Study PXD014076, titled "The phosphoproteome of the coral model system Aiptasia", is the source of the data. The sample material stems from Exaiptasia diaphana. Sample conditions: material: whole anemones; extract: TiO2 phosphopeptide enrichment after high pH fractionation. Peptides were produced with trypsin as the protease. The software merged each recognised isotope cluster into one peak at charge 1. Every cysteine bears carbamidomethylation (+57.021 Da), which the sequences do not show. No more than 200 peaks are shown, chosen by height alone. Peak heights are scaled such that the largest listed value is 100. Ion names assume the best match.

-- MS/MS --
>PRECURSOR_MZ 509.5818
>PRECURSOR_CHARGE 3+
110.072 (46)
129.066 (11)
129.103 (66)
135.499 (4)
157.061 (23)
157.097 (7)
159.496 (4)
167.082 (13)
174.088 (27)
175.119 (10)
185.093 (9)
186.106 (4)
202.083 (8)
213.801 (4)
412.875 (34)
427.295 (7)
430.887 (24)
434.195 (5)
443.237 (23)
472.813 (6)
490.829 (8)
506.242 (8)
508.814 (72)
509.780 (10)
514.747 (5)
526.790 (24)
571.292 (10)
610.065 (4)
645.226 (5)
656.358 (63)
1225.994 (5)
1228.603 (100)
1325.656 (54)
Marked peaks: {"175.119": "y1 +R", "443.237": "y4 +PNG", "656.358": "y6 +GR", "514.747": "y9++ +QED", "571.292": "y10++ +I", "1228.603": "y11 +S", "1325.656": "y12 +P", "202.083": "b2 +NS", "174.088": "a2", "157.097": "int. SP-CO", "167.082": "int. SP-H2O", "185.093": "int. SP"}
Top hit: NSPSIQEDGRPNGR
How sure: firm
Backbone bonds with an ion: 7 of 13
Measured neutral mass: 1525.724 Da
Stretches of unproven order: N1-S2, Q6-D8, G9-R10, P11-G13